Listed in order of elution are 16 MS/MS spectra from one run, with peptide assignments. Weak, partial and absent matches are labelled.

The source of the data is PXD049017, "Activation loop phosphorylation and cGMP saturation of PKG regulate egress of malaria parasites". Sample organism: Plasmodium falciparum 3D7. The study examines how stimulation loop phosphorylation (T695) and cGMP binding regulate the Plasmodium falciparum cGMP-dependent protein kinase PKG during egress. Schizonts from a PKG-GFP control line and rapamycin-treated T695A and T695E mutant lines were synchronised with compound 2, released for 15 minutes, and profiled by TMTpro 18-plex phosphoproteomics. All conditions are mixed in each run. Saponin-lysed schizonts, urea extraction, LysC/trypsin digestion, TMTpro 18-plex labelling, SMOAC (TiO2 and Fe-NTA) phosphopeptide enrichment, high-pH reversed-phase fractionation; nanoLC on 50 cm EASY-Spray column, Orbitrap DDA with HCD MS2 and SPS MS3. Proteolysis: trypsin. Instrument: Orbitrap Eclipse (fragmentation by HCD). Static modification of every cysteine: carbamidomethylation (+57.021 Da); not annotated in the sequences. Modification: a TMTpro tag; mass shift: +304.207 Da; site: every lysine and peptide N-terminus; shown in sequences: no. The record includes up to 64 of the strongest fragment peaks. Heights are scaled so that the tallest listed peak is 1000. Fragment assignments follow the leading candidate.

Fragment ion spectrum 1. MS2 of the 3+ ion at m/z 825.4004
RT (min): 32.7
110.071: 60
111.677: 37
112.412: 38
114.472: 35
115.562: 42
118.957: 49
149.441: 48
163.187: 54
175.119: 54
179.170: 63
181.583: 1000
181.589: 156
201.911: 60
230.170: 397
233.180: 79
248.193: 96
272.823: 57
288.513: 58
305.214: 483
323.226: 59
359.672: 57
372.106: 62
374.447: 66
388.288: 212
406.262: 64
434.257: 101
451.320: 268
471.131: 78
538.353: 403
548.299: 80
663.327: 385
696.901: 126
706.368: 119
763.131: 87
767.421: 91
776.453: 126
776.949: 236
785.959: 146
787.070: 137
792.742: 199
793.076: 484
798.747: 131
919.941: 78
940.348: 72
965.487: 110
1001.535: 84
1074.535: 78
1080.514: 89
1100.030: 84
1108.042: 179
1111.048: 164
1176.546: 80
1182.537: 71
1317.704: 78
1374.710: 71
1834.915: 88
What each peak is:
ion	m/z
y1 +K	451.320
y2 +S	538.353
y4 +ND	767.421
b1 +E	434.257
b2 +N	548.299
b3 +D	663.327
b7^2	706.368
y6-98	965.487
y7-98	1080.514
b11-98^2	919.941
a1	406.262
prec-98^3	792.742
cleaved tag	305.214
prec-98^3+i	793.076
Possible identities:
  ENDSKNDS[Phospho]ENDSK, probability 98%
Molecular formula: C79[13C]21H164N21[15N]6O42P
Backbone bonds with an ion: 7 of 12
Precursor neutral mass: 2473.179 Da

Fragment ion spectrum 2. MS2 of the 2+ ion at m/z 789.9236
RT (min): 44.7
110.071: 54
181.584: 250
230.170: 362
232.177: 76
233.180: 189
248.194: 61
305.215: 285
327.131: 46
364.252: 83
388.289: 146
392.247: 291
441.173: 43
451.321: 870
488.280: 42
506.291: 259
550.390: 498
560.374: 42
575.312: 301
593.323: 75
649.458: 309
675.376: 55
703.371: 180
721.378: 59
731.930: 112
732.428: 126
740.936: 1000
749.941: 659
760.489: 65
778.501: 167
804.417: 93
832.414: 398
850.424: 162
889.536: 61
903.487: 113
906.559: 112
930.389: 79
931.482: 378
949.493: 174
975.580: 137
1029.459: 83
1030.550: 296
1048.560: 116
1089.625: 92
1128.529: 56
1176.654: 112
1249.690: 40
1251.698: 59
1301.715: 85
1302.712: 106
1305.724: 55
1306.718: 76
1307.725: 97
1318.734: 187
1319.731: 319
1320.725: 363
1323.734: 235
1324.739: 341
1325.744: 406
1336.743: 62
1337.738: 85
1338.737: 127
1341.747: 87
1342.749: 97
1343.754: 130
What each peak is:
ion	m/z
y1 +K	451.321
y2 +V	550.390
y3 +V	649.458
y4 +E	778.501
y5 +Q	906.559
b1 +S	392.247
b2 +N	506.291
b5 +S[Phospho]QE	930.389
b6 +V	1029.459
b7 +V	1128.529
y4-18	760.489
y5-17	889.536
y6-98	975.580
y7-98	1089.625
b2-18	488.280
b3-98	575.312
b4-98	703.371
b5-98	832.414
b6-98	931.482
b7-98	1030.550
a1	364.252
prec-98^2	740.936
cleaved tag	305.215
Possible identities:
  SNS[Phospho]QEVVK, probability 99%
Molecular formula: C52[13C]14H114N13[15N]4O24P
Backbone bonds with an ion: 7 of 7
Precursor neutral mass: 1577.833 Da

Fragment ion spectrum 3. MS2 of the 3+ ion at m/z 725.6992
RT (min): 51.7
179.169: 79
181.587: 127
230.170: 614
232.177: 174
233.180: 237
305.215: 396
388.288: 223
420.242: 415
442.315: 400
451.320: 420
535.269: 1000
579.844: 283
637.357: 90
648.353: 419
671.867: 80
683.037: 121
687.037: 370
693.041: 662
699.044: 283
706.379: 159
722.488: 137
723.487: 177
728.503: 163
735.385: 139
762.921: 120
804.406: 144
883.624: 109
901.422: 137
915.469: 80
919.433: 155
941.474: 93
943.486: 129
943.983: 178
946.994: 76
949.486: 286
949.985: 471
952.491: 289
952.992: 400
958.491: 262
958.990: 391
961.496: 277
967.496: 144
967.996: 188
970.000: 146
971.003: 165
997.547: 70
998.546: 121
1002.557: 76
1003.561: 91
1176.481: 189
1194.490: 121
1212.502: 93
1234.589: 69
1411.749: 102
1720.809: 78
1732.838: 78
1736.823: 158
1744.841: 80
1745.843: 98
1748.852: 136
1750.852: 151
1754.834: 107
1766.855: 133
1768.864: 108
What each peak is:
ion	m/z
y1 +K	451.320
y2 +K	883.624
y2^2	442.315
y4^2 +CD	579.844
y5^2 +D	637.357
b1 +D	420.242
b2 +D	535.269
b3 +L	648.353
b4 +S	735.385
y6-98^2	671.867
b5-98	804.406
b6-98	919.433
b8-98	1194.490
prec-98^3	693.041
cleaved tag	305.215
Possible identities:
  DDLSS[Phospho]DCDKK, probability 99%
Molecular formula: C69[13C]21H151N16[15N]6O34PS
Backbone bonds with an ion: 8 of 9
Precursor neutral mass: 2174.076 Da

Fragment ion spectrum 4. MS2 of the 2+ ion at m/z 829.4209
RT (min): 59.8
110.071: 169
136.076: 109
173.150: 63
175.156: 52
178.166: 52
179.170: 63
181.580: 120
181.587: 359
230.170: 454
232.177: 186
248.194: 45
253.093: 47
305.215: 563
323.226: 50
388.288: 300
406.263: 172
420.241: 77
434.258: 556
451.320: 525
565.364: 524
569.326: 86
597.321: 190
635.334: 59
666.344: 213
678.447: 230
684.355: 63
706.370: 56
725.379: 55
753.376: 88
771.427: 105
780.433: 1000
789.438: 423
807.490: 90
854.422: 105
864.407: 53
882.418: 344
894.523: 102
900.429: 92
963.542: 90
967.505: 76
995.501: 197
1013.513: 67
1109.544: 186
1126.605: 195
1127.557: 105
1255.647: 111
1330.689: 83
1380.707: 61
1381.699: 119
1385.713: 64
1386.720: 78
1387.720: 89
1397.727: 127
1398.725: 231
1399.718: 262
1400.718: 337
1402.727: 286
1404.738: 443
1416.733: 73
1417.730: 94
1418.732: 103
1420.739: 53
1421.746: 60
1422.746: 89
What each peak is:
ion	m/z
y1 +K	451.320
y2 +N	565.364
y3 +I	678.447
y4 +E	807.490
b1 +E	434.258
b2 +Y	597.321
b3 +S	684.355
y6-98	963.542
y7-98	1126.605
b3-18	666.344
b4-98	753.376
b5-98	882.418
b6-98	995.501
b7-98	1109.544
a1	406.263
a2	569.326
prec-98^2	780.433
Y immonium	136.076
cleaved tag	305.215
Possible identities:
  EYSS[Phospho]EINK, probability 60%
  EYS[Phospho]SEINK, probability 40%
Precursor neutral mass: 1656.827 Da

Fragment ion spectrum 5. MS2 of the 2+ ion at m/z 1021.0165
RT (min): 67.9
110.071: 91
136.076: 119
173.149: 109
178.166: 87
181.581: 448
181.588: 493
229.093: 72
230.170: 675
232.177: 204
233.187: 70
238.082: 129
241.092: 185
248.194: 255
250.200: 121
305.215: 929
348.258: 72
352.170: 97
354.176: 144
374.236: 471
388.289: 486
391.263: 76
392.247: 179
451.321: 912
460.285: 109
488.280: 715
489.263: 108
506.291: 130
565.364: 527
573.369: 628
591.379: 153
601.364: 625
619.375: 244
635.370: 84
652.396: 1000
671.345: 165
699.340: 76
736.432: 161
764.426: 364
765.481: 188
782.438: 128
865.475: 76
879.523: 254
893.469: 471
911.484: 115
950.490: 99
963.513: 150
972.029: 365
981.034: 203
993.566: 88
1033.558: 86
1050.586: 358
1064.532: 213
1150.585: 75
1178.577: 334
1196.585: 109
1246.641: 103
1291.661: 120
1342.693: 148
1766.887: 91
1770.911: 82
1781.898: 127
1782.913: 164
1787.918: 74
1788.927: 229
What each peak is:
ion	m/z
y1 +K	451.321
y2 +N	565.364
y3 +S	652.396
y4 +I	765.481
y5 +N	879.523
y6 +N	993.566
y7 +G	1050.586
y9 +YE	1342.693
b3 +S[Phospho]NI	699.340
y3-17	635.370
y7-17	1033.558
b2-98	488.280
b3-98	601.364
b4-98	764.426
b5-98	893.469
b6-98	950.490
b7-98	1064.532
b8-98	1178.577
b9-98	1291.661
a3	671.345
prec-98^2	972.029
int. NN	229.093
Y immonium	136.076
cleaved tag	305.215
Possible identities:
  S[Phospho]NIYEGNNISNK, probability 99%
Molecular formula: C72[13C]14H140N19[15N]4O31P
Backbone bonds with an ion: 8 of 11
Precursor neutral mass: 2040.018 Da

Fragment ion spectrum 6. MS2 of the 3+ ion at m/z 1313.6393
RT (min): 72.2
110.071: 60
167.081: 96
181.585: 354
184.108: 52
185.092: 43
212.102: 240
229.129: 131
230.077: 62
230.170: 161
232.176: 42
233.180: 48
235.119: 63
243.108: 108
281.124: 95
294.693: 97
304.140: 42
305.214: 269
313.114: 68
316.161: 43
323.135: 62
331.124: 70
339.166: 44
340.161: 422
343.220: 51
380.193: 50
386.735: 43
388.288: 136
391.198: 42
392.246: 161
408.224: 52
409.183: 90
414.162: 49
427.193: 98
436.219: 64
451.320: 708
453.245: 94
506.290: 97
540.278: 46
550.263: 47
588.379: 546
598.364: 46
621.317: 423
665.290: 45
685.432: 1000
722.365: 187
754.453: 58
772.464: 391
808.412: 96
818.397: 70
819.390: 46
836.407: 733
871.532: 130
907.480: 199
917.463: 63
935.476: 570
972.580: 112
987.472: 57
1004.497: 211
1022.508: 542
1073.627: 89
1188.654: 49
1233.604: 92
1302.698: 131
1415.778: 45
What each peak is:
ion	m/z
y1 +K	451.320
y2 +H	588.379
y2^2	294.693
y3 +P	685.432
y3^2	343.220
y4 +S	772.464
y4^2	386.735
y5 +V	871.532
y6 +T	972.580
y7 +T	1073.627
y8 +D	1188.654
y9 +N	1302.698
y10 +I	1415.778
b1 +S	392.246
b2 +N	506.290
b3 +D	621.317
b4 +T	722.365
b5 +N	836.407
b6 +V	935.476
b7 +S	1022.508
b9 +PN	1233.604
y4-18	754.453
b5-18	818.397
b6-18	917.463
b7-18	1004.497
a5	808.412
a6	907.480
int. SP-18	167.081
int. PN-28	184.108
int. SP	185.092
int. PN	212.102
int. ND	230.077
int. PH	235.119
int. NQ	243.108
int. NDT-18	313.114
int. NDT	331.124
int. PNQ	340.161
int. SPNQ	427.193
int. PNQI	453.245
H immonium	110.071
cleaved tag	305.214
Possible identities:
  SNDTNVSPNQINDTNVS[Phospho]PNQINDTTVSPHK, probability 85%
  SNDTNVSPNQINDT[Phospho]NVSPNQINDTTVSPHK, probability 15%
Molecular formula: C148[13C]14H263N44[15N]4O63P
Backbone bonds with an ion: 18 of 29
Precursor neutral mass: 3937.896 Da

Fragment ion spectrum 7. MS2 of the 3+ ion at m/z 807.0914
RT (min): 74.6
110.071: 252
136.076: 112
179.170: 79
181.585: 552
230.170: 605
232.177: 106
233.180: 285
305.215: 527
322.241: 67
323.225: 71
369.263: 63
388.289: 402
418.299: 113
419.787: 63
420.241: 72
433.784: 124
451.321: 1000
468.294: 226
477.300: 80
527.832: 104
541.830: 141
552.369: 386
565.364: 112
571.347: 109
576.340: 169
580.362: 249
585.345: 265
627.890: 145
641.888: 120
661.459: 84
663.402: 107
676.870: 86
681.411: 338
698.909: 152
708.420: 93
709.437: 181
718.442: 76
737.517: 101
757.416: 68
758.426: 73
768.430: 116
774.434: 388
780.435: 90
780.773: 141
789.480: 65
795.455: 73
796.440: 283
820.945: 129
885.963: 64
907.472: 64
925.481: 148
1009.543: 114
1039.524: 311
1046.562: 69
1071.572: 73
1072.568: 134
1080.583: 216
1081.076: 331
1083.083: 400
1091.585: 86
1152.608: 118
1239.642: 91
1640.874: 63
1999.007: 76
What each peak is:
ion	m/z
y1 +K	451.321
y2 +T	552.369
y3 +E	681.411
y4 +D	796.440
y5 +E	925.481
y6 +N	1039.524
y7 +I	1152.608
y8 +S	1239.642
b1 +K	737.517
b1^2	369.263
b2^2 +E	433.784
y3-18	663.402
y5-18	907.472
b3-98^2	468.294
b4-98^2	541.830
b5-98^2	585.345
b6-98^2	641.888
b7-98^2	698.909
b9-98	1640.874
b9-98^2	820.945
prec-98^3	774.434
cleaved tag	305.215
Possible identities:
  KES[Phospho]FSINEDETK, probability 98%
Molecular formula: C84[13C]21H171N18[15N]6O37P
Backbone bonds with an ion: 10 of 11
Precursor neutral mass: 2418.252 Da

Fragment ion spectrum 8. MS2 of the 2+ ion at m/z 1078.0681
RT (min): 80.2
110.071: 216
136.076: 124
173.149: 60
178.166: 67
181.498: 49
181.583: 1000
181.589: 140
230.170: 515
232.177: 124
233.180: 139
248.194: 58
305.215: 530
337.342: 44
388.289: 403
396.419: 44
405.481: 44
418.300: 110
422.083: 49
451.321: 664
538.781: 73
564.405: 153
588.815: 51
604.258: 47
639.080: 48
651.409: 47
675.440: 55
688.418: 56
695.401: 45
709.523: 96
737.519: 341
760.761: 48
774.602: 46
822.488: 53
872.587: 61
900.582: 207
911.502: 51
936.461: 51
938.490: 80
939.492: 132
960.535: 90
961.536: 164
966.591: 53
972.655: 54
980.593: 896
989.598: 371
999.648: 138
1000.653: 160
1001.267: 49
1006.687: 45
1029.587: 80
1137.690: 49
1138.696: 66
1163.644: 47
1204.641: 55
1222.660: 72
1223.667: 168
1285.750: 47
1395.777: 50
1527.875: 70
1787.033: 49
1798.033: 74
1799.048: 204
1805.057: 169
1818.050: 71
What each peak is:
ion	m/z
y1 +K	451.321
y2 +L	564.405
y4 +EE	822.488
b1 +K	737.519
b2 +Y	900.582
b3 +V	999.648
y3-18	675.440
a1	709.523
a2	872.587
Y immonium	136.076
cleaved tag	305.215
b3+i	1000.653
Possible identities:
  KYVS[Phospho]S[Phospho]EELK, probability 99%
Molecular formula: C72[13C]21H156N14[15N]6O32P2
Backbone bonds with an ion: 6 of 8
Precursor neutral mass: 2154.122 Da

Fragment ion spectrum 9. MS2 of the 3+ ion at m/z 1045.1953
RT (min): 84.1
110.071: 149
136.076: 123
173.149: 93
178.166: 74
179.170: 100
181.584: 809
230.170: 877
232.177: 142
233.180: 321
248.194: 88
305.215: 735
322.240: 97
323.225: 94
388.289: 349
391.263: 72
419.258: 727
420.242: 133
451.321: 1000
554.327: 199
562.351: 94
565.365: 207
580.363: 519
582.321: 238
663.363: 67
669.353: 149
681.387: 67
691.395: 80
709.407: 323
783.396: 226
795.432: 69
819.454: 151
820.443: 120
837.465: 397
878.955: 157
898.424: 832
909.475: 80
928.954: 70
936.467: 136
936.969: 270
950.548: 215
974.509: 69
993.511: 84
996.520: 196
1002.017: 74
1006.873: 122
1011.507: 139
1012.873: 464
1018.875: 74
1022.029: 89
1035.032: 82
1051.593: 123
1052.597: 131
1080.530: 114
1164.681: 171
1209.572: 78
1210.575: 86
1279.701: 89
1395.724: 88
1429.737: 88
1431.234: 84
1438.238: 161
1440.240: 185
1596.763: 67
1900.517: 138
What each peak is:
ion	m/z
y1 +K	451.321
y2 +E	580.363
y3 +E	709.407
y4 +Q	837.465
y5 +I	950.548
y6 +T	1051.593
y7 +L	1164.681
y8 +D	1279.701
b1 +N	419.258
b2 +Y	582.321
b3 +S	669.353
b4 +N	783.396
b5 +D	898.424
b6 +I	1011.507
y2-18	562.351
y3-18	691.395
y4-18	819.454
y4-17	820.443
b7-98	1080.530
b8-98	1209.572
b10-98^2	878.955
b11-98^2	936.467
a1	391.263
a2	554.327
int. KDD	663.363
Y immonium	136.076
cleaved tag	305.215
b11-98^2+i	936.969
y6+i	1052.597
b8-98+i	1210.575
Possible identities:
  NYSNDIS[Phospho]EKDDLTIQEEK, probability 99%
Molecular formula: C113[13C]21H217N26[15N]6O50P
Backbone bonds with an ion: 14 of 17
Precursor neutral mass: 3132.564 Da

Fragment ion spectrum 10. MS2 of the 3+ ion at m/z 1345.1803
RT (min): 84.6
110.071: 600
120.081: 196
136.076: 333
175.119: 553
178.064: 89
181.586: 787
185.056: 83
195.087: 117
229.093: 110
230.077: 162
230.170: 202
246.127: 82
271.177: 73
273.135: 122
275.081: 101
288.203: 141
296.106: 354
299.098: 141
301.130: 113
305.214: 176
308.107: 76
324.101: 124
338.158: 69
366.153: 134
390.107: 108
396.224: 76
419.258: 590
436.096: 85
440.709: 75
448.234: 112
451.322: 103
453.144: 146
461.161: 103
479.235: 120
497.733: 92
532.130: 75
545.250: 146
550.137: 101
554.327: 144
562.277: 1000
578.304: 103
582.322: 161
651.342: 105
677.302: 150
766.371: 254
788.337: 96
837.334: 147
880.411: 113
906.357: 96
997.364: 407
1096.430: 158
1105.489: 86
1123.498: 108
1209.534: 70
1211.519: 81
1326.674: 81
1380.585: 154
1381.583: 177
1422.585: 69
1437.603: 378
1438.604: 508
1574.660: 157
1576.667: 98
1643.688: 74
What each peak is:
ion	m/z
y1 +R	175.119
y2 +I	288.203
y3 +C	448.234
y4 +N	562.277
y5 +D	677.302
y6 +C	837.334
y7 +C	997.364
y8 +V	1096.430
y11 +GNL	1380.585
y12 +G	1437.603
y13 +H	1574.660
b1 +N	419.258
b2 +Y	582.322
y2-17	271.177
y4-17	545.250
b3-98	651.342
b4-98	766.371
b5-98	880.411
b7-98	1123.498
a2	554.327
int. HG	195.087
int. NN	229.093
int. DN	230.077
int. YH-28	273.135
int. NC	275.081
int. CY-28	296.106
int. YH	301.130
int. FC	308.107
int. CY	324.101
int. HGGN	366.153
int. CDN	390.107
int. CCD	436.096
int. CYE	453.144
int. CYH	461.161
int. CCDN	550.137
H immonium	110.071
F immonium	120.081
Y immonium	136.076
cleaved tag	305.214
y11+i	1381.583
y12+i	1438.604
Possible identities:
  NYS[Phospho]DNNENDSFCYECYHGGNLVCCDNCIR, probability 99%
Molecular formula: C154[13C]7H235N46[15N]2O62PS5
Backbone bonds with an ion: 13 of 28
Precursor neutral mass: 4032.519 Da

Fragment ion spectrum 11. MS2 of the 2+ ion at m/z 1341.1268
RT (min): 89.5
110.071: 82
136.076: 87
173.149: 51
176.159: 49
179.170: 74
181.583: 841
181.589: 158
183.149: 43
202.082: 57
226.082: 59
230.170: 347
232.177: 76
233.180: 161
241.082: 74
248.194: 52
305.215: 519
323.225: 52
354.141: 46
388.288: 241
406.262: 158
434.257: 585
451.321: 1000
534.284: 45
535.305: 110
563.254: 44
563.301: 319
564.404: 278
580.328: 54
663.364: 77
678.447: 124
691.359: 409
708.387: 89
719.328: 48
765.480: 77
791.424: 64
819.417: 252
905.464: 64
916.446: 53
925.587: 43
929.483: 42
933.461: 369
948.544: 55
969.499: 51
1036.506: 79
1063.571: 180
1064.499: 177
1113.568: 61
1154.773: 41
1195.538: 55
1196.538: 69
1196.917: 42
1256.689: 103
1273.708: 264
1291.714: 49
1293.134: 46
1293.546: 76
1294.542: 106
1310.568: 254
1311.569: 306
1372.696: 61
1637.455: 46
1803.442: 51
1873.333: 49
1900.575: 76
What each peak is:
ion	m/z
y1 +K	451.321
y2 +I	564.404
y3 +N	678.447
y4 +S	765.480
b1 +E	434.257
b2 +E	563.301
b3 +Q	691.359
b4 +Q	819.417
b5 +N	933.461
b6 +M	1064.499
b7 +M	1195.538
b8 +D	1310.568
y6-98	948.544
y7-98	1063.571
y9-98	1273.708
b8-17	1293.546
a1	406.262
a2	535.305
a3	663.364
a4	791.424
a5	905.464
a6	1036.506
int. NS	202.082
cleaved tag	305.215
b7+i	1196.538
b8-17+i	1294.542
b8+i	1311.569
Possible identities:
  EEQQNMMDPIDS[Phospho]NSNIK, probability 95%
Molecular formula: C95[13C]14H180N25[15N]4O42PS2
Backbone bonds with an ion: 12 of 16
Precursor neutral mass: 2680.239 Da

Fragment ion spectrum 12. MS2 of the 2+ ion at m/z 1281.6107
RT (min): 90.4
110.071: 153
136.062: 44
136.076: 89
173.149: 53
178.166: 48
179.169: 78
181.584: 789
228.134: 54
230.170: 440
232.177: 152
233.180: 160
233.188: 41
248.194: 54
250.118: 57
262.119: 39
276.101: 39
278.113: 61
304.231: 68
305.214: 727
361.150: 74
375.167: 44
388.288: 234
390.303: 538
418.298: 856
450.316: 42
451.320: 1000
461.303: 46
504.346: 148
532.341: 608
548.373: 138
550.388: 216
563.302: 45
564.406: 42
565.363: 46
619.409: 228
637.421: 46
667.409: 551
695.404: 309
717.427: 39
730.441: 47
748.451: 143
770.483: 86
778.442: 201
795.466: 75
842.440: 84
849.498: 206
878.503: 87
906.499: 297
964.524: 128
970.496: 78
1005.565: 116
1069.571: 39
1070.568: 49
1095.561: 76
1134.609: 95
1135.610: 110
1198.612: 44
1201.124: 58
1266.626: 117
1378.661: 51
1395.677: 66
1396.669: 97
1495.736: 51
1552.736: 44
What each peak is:
ion	m/z
y1 +K	451.320
y2 +V	550.388
b1 +I	418.298
b2 +N	532.341
b3 +Y	695.404
b4 +M[Oxidation]	842.440
b5 +Q	970.496
b6 +V	1069.571
b7 +E	1198.612
y3-98	619.409
y4-98	748.451
y5-98	849.498
y6-98	964.524
y7-98	1095.561
y9-98	1266.626
y10-98	1395.677
b4-64	778.442
b5-64	906.499
b6-64	1005.565
b7-64	1134.609
a1	390.303
a2	504.346
a3	667.409
int. QV	228.134
int. NY-28	250.118
int. M[Oxidation]Q	276.101
int. NY	278.113
int. M[Oxidation]QV	375.167
Y immonium	136.076
cleaved tag	305.214
b6+i	1070.568
b7-64+i	1135.610
y10-98+i	1396.669
Possible identities:
  INYM[Oxidation]QVEGNMDTES[Phospho]VK, probability 65%
  INYM[Oxidation]QVEGNMDT[Phospho]ESVK, probability 30%
Precursor neutral mass: 2561.207 Da

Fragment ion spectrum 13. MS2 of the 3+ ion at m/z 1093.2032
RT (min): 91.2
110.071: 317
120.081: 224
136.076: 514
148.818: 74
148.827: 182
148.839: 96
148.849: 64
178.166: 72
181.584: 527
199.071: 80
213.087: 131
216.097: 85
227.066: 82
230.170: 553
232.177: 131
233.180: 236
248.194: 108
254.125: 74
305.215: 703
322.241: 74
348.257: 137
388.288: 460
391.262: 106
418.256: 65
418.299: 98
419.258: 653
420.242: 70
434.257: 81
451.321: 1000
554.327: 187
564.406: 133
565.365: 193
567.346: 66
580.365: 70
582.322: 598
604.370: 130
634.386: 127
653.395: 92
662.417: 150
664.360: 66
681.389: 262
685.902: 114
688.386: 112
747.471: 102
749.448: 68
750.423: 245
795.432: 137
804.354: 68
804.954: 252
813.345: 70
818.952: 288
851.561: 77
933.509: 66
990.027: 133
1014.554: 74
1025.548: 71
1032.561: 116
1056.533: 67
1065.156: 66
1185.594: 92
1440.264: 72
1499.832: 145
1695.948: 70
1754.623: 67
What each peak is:
ion	m/z
y1 +K	451.321
y2 +N	565.365
b1 +N	419.258
b2 +K	851.561
b5^2 +IEN	604.370
b6^2 +Y	685.902
b7 +E	1499.832
b7^2	750.423
b8^2 +H	818.952
b11^2 +IDN	990.027
b12^2 +A	1025.548
y3-98	634.386
y4-98	747.471
a1	391.262
H immonium	110.071
Y immonium	136.076
cleaved tag	305.215
Possible identities:
  NKIENYEHIDNASS[Phospho]EIS[Phospho]NK, probability 60%
  NKIENYEHIDNAS[Phospho]SEIS[Phospho]NK, probability 35%
Precursor neutral mass: 3276.588 Da

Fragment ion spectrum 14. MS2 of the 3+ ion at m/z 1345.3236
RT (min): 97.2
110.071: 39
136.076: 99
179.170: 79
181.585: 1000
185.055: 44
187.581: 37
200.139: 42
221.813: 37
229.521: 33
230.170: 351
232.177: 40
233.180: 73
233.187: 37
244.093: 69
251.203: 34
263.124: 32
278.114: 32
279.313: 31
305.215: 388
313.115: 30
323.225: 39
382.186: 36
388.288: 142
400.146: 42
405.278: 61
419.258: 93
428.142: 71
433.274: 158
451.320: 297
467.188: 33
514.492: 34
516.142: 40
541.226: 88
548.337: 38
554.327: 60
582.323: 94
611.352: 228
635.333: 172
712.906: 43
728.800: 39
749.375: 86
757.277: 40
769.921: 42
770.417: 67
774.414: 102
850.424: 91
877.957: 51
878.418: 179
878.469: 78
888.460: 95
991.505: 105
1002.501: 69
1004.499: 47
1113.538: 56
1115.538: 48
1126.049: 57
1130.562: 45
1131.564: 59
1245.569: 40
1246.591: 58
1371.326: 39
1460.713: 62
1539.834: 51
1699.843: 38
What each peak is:
ion	m/z
y1 +K	451.320
y2 +C	611.352
y3 +Y	774.414
y4 +N	888.460
y5 +N	1002.501
y6 +Q	1130.562
b1 +Q	433.274
b3 +SD	635.333
b4 +N	749.375
b5 +E	878.418
b6 +I	991.505
b8^2 +KD	769.921
b10^2 +SE	877.957
y6-17	1113.538
b15-98^2	1126.049
a1	405.278
a5	850.424
Y immonium	136.076
cleaved tag	305.215
b8^2+i	770.417
y6+i	1131.564
Possible identities:
  QSDNEIKDSEPSS[Phospho]ENLLTLDQNNYCK, probability 55%
  QSDNEIKDSEPS[Phospho]SENLLTLDQNNYCK, probability 35%
  QSDNEIKDSEPSSENLLT[Phospho]LDQNNYCK, probability 5%
Precursor neutral mass: 4032.949 Da

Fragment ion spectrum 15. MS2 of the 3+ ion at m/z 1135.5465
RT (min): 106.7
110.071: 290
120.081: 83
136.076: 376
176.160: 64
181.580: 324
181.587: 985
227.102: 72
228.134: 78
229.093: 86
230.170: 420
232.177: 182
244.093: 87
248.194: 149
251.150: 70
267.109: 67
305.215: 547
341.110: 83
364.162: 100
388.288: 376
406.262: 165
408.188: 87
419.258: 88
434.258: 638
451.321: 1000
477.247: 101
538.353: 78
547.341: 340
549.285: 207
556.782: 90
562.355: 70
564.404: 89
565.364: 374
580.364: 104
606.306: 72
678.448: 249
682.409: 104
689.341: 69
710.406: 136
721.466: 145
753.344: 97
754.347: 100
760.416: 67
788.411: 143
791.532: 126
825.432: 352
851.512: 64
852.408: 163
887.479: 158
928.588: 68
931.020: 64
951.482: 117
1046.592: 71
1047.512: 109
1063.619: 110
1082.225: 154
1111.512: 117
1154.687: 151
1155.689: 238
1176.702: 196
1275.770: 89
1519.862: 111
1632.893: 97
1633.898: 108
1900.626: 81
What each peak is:
ion	m/z
y1 +K	451.321
y3 +NR	721.466
y6 +NVE	1063.619
y7 +L	1176.702
y8 +V	1275.770
y11 +NNE	1632.893
b1 +E	434.258
b2 +L	547.341
b3 +Y	710.406
b4 +D	825.432
y6-17	1046.592
a1	406.262
a3	682.409
Y immonium	136.076
cleaved tag	305.215
y11+i	1633.898
Possible identities:
  ELYDM[Oxidation]S[Phospho]YENNLNNEVLNVENRK, probability 65%
  ELYDM[Oxidation]SY[Phospho]ENNLNNEVLNVENRK, probability 25%
Precursor neutral mass: 3403.618 Da

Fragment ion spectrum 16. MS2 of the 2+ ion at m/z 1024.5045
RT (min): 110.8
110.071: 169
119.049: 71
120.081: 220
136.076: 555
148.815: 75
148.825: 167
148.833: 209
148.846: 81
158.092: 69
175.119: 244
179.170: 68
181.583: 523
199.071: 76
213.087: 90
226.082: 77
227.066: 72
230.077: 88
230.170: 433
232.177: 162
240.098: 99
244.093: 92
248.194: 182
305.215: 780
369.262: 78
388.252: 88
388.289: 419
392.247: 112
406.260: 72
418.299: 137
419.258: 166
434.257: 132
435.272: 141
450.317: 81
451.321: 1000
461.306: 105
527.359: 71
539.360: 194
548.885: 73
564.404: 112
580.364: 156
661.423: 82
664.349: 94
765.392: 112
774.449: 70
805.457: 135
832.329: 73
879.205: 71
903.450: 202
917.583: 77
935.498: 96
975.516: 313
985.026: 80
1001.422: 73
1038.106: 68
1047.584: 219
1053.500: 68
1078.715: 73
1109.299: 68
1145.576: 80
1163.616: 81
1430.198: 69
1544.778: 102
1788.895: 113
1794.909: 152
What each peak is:
ion	m/z
y1 +R	175.119
y3 +FL	435.272
y6 +QIE	805.457
y8 +IE	1047.584
b1 +T	406.260
b6	1001.422
y1-17	158.092
y13-98	1544.778
b6-98	903.450
b8-98	1145.576
prec-98^2	975.516
F immonium	120.081
cleaved tag	305.215
Possible identities:
  TAS[Phospho]QNDIEQIEFLR, probability 85%
  none of these, probability 15%
Molecular formula: C79[13C]7H140N21[15N]2O32P
Backbone bonds with an ion: 5 of 13
Precursor neutral mass: 2046.994 Da